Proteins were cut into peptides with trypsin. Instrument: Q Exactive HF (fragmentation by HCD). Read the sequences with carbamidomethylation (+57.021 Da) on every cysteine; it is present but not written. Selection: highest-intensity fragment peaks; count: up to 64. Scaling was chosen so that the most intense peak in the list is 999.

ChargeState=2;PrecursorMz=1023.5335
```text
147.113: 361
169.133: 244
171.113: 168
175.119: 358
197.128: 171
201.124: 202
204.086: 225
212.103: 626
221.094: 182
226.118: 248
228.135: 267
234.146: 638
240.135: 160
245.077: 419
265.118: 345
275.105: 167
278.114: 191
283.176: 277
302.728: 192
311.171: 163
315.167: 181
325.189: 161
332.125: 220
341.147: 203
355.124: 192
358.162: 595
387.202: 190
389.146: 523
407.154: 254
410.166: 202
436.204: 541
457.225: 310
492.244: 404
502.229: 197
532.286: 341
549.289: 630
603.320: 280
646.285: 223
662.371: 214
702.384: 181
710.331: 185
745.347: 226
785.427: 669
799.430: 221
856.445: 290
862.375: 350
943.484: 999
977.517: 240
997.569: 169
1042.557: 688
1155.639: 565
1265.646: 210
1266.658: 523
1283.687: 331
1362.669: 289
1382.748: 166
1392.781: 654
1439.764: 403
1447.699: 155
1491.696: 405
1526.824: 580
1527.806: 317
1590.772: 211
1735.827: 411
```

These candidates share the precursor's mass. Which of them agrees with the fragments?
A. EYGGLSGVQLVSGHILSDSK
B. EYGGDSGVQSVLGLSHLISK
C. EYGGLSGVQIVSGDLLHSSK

Answer: A (EYGGLSGVQLVSGHILSDSK). Matched b and y ions per candidate: 15 for A, 4 for B and 13 for C.

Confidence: firm, 99%
Peak labels:
147.113	y1
171.113	int. GL
201.124	int. LS
221.094	int. YG
228.135	int. VQ
234.146	y2
265.118	a2
275.105	b2-H2O
278.114	int. YGG
315.167	int. GGLS
332.125	b3-H2O
389.146	b4-H2O
407.154	b4
436.204	y4
502.229	b5-H2O
549.289	y5
646.285	b7-H2O
662.371	y6
745.347	b8-H2O
799.430	y7
856.445	y8
943.484	y9
1042.557	y10
1155.639	y11
1266.658	y12-NH3
1283.687	y12
1382.748	y13
1439.764	y14
1526.824	y15